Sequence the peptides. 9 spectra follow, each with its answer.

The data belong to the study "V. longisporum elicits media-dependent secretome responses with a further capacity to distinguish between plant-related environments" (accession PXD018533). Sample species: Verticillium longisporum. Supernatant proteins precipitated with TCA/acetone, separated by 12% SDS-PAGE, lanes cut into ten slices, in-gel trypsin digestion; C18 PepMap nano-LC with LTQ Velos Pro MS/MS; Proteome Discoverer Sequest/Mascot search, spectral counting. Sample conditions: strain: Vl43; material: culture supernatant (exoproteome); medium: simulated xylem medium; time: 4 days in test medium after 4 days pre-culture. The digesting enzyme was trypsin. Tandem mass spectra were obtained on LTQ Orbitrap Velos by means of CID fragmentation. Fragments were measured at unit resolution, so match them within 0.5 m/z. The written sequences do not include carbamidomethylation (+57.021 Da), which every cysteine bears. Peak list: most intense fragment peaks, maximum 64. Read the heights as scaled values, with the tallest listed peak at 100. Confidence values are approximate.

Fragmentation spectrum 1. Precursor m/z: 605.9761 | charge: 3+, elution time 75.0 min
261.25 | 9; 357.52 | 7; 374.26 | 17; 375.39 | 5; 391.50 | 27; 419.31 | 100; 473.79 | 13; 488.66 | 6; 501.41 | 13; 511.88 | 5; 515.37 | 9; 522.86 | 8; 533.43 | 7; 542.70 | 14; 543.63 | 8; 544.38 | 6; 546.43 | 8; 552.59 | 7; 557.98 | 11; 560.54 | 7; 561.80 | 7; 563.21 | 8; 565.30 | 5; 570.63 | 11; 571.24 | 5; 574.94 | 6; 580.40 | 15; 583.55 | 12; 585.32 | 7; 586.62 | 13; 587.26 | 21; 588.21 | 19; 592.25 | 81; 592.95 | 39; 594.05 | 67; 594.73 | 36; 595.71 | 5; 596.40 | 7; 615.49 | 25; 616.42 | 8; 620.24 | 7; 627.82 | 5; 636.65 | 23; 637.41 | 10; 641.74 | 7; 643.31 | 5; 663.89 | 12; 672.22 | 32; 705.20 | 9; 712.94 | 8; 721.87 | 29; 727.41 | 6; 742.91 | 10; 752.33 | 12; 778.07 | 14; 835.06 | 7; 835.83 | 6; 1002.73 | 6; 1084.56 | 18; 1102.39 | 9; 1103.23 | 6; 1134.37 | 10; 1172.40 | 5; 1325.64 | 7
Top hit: FGTGGTYTSETVAAVINK
Confidence: 0.90
Modified residues: none
Matched intensity: 31%
Order not shown by the fragments: G2-G4, G5-E10, N17-K18
Matched peaks: 261.25 (y2), 374.26 (y3), 375.39 (y3 iso1), 501.41 (b10++), 557.98 (y11-H2O++), 592.25 (b12-H2O++), 615.49 (y6), 616.42 (y6 iso1), 672.22 (b14++), 712.94 (b15-H2O++), 721.87 (b15++), 727.41 (y14++), 835.06 (y17++), 1084.56 (b11-H2O), 1102.39 (b11), 1103.23 (b11 iso1), 1325.64 (b14-H2O)

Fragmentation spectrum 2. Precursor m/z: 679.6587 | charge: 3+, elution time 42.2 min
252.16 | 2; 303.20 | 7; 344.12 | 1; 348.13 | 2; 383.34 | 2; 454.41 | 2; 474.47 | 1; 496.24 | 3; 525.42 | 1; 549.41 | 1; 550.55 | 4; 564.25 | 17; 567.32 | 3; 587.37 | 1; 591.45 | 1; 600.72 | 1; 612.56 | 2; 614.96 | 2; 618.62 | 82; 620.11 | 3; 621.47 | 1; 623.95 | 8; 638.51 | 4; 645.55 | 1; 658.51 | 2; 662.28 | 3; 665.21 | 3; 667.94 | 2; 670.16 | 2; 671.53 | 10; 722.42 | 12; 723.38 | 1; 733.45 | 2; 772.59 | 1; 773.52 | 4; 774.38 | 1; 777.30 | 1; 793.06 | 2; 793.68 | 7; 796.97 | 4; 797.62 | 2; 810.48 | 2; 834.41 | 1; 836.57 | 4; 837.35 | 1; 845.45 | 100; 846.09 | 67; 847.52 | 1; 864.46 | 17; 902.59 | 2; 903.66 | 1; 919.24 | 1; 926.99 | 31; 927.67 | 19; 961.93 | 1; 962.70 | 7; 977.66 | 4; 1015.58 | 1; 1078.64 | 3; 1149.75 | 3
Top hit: LAYPGATYTHQGWWTER
Confidence: 0.99
Modified residues: none
Matched intensity: 51%
Order not shown by the fragments: L1-A2, G5-T9, H10-R17
Matched peaks: 348.13 (b3), 550.55 (y8++), 564.25 (y14+++), 618.62 (y15+++), 796.97 (y13++), 836.57 (y14-H2O++), 845.45 (y14++), 926.99 (y15++)

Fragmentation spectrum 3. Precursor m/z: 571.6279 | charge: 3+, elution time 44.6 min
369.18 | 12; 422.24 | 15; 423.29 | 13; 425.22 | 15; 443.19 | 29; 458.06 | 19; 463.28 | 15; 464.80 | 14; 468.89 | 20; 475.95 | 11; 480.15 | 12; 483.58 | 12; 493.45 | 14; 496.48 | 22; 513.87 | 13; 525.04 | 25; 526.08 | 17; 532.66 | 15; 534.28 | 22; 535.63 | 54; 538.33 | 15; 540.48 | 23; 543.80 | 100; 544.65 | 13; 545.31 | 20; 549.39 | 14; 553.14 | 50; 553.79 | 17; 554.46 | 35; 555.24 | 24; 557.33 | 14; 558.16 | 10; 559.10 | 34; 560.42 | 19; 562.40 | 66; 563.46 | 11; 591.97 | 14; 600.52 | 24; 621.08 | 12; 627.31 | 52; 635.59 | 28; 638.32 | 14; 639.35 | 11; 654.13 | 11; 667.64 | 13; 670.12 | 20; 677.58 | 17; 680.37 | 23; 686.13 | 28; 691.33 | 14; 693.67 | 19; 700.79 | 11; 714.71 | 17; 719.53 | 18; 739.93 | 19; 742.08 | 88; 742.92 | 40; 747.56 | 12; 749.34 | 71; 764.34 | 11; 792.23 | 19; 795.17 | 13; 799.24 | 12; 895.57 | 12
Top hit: DIITALPGNADEIENK
Confidence: 0.99
Modified residues: none
Matched intensity: 15%
Order not shown by the fragments: D1-T4, P7-N9, A10-K16
Matched peaks: 443.19 (b4), 543.80 (y10++), 600.52 (y11++), 627.31 (b6), 895.57 (b9)

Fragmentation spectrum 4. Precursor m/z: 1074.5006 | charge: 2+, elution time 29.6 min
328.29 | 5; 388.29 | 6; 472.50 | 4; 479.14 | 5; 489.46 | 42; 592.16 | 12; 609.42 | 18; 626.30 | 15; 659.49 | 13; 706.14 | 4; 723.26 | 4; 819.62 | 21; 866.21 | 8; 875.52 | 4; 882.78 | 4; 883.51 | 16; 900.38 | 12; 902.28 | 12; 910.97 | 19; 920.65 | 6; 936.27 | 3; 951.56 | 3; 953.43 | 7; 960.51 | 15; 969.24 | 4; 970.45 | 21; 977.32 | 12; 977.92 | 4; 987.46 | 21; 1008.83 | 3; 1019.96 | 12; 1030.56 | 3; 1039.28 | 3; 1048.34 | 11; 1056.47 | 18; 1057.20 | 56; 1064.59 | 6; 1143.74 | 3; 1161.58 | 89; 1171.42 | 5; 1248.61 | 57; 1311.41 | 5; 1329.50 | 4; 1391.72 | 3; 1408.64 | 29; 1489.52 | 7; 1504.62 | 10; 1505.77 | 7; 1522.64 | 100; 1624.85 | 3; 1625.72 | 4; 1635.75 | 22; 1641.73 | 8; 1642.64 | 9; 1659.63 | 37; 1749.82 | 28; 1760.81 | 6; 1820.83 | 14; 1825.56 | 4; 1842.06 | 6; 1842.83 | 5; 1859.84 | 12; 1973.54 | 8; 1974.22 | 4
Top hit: NNVANINCSPSGTCGITVNR
Confidence: 0.99
Modified residues: only the fixed ones
Matched intensity: 78%
Order not shown by the fragments: N1-V3, G15-I16, N19-R20
Matched peaks: 328.29 (b3), 388.29 (y3), 489.46 (y4), 609.42 (b6-NH3), 626.30 (b6), 659.49 (y6), 723.26 (b7-NH3), 819.62 (y7), 875.52 (y16++), 883.51 (b8-NH3), 900.38 (b8), 910.97 (y17++), 920.65 (y8), 951.56 (y18-H2O++), 960.51 (y9-NH3 or y18++), 970.45 (b9-NH3), 977.32 (y9), 987.46 (b9), 1056.47 (a10), 1064.59 (y10), 1161.58 (y11), 1171.42 (b11), 1248.61 (y12), 1329.50 (b13), 1391.72 (y13-NH3), 1408.64 (y13), 1489.52 (b14), 1504.62 (y14-H2O), 1505.77 (y14-H2O iso1), 1522.64 (y14), 1635.75 (y15), 1641.73 (b16-H2O), 1642.64 (b16-NH3), 1659.63 (b16), 1749.82 (y16), 1760.81 (b17), 1820.83 (y17), 1859.84 (b18)

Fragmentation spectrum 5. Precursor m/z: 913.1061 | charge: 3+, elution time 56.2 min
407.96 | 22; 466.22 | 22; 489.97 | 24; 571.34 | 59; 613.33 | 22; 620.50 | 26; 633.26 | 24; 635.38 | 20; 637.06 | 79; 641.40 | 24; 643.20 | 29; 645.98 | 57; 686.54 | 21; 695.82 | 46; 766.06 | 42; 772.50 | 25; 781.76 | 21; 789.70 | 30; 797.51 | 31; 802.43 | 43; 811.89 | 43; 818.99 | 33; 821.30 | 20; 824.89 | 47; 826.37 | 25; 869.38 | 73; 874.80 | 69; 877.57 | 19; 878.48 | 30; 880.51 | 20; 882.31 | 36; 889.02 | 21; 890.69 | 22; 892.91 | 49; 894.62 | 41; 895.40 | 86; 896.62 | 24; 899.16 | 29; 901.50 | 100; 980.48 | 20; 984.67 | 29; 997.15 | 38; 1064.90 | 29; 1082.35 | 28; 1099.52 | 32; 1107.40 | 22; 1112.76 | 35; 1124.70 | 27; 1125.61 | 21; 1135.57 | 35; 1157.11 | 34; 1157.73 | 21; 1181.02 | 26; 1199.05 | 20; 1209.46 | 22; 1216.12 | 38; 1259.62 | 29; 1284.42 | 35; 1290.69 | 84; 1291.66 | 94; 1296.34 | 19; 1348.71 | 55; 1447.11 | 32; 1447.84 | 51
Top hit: (pyro)-QAGTNWPGHGEVMVPEGLQYLSVER
Confidence: 0.90
Modified residues: cyclisation to pyroglutamate on the N-terminus
Matched intensity: 21%
Order not shown by the fragments: Q1-T4, N5-W6, P7-M13, P15-E16, G17-L18, Q19-L21, S22-R25
Matched peaks: 613.33 (a6), 641.40 (b6), 645.98 (y11++), 686.54 (y12-H2O++), 695.82 (y12++), 877.57 (y7-NH3), 894.62 (y7), 1064.90 (y9), 1124.70 (b21++), 1199.05 (y21++), 1290.69 (y11), 1348.71 (b13), 1447.84 (b14)

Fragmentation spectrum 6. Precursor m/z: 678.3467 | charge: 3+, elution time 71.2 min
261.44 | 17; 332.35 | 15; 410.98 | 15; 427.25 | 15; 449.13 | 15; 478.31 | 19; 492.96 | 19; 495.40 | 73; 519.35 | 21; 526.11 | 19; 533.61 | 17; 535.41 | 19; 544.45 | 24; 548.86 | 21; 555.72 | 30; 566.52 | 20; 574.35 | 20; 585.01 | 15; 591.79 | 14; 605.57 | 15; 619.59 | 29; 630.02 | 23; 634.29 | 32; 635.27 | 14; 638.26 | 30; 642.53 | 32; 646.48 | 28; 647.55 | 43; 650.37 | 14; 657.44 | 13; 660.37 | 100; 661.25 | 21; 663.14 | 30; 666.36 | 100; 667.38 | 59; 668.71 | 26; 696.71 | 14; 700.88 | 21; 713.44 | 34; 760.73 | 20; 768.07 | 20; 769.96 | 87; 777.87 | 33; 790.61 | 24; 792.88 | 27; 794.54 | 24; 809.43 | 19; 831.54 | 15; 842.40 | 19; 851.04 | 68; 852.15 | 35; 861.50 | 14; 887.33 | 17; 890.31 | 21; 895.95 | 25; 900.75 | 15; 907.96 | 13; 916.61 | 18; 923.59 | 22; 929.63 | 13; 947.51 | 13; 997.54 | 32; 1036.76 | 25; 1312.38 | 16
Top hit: GSSDNIIYFISDLLYANK
Confidence: 0.90
Modified residues: none
Matched intensity: 21%
Order not shown by the fragments: G1-I6, I7-F9, S11-L13, N17-K18
Matched peaks: 261.44 (y2), 332.35 (y3), 478.31 (y4-NH3), 495.40 (y4), 574.35 (b6), 713.44 (b13++), 769.96 (b14++), 887.33 (b16++), 923.59 (y8), 997.54 (b9), 1036.76 (y9)

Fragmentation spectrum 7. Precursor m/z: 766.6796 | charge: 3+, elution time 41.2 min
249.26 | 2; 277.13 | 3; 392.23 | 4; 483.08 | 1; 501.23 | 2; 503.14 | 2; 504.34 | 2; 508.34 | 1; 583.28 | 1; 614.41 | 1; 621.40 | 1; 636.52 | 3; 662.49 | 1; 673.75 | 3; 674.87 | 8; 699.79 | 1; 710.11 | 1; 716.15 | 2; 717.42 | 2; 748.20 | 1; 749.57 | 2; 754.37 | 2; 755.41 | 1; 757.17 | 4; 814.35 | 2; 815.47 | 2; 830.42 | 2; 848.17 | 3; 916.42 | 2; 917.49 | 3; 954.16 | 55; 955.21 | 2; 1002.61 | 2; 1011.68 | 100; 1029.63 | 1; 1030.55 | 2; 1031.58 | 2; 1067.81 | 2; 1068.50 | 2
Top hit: YLDPDFEAYCAAHSIQQNR
Confidence: 0.90
Modified residues: only the fixed ones
Matched intensity: 74%
Order not shown by the fragments: P4-D5, F6-R19
Matched peaks: 249.26 (a2), 277.13 (b2), 392.23 (b3), 636.52 (y16+++), 848.17 (y14++), 954.16 (y16++), 1011.68 (y17++), 1067.81 (y18++)

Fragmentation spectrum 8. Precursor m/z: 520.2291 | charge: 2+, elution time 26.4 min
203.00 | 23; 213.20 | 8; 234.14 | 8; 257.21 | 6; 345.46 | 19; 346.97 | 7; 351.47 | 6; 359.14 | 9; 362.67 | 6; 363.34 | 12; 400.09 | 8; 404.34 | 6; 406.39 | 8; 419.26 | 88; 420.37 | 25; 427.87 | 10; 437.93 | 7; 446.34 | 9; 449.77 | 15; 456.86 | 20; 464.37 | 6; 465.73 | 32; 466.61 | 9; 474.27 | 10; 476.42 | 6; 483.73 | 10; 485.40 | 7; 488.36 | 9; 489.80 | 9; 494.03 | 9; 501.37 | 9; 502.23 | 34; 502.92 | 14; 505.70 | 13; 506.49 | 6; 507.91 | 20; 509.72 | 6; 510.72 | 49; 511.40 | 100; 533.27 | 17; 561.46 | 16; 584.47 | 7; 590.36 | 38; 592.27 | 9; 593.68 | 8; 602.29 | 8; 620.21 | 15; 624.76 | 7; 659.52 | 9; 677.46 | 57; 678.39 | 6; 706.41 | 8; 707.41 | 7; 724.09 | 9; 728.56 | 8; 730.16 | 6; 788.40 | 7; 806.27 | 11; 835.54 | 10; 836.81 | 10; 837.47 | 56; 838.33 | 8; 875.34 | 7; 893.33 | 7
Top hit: SDCSGLWSK
Confidence: 0.99
Modified residues: only the fixed ones
Matched intensity: 46%
Order not shown by the fragments: S1-D2
Matched peaks: 203.00 (b2), 234.14 (y2), 363.34 (b3), 419.26 (y7++), 511.40 (precursor-H2O++), 533.27 (y4), 590.36 (y5), 602.29 (b6-H2O), 620.21 (b6), 677.46 (y6), 678.39 (y6 iso1), 788.40 (b7-H2O), 806.27 (b7), 837.47 (y7), 838.33 (y7 iso1), 875.34 (b8-H2O), 893.33 (b8)

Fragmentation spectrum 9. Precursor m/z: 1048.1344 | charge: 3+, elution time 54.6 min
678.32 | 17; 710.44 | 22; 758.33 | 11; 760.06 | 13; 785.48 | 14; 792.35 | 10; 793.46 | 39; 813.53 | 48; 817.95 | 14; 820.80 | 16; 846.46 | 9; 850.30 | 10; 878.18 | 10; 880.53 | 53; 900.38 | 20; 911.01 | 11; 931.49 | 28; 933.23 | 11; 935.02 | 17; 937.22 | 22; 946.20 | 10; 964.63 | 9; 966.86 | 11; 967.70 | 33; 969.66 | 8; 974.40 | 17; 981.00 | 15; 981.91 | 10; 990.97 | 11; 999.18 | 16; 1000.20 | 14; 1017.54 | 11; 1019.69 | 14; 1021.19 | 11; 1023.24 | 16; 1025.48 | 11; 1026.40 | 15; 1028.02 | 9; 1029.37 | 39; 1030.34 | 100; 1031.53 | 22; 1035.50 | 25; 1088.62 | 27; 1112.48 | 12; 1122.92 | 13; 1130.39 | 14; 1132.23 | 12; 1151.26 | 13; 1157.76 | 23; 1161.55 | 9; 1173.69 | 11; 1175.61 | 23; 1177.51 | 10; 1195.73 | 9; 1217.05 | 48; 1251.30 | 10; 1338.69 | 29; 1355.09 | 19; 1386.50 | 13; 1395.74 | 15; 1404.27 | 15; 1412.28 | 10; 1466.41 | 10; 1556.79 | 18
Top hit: APNAIGWSFTTQNEGPEM(ox)DISSPDFVCR
Confidence: 0.90
Modified residues: oxidation on M18
Matched intensity: 35%
Order not shown by the fragments: A1-I5, G6-W7, F9-T11, G15-M18, D19-I20, P23-F25, V26-R28
Matched peaks: 710.44 (b7), 793.46 (y6), 813.53 (y14++), 878.18 (y15++), 880.53 (y7), 935.02 (y16++), 967.70 (y8), 999.18 (y17++), 1088.62 (b20++), 1132.23 (b21++), 1173.69 (y20++), 1175.61 (b22++), 1195.73 (y10), 1217.05 (y21++), 1338.69 (y23++), 1355.09 (b25++)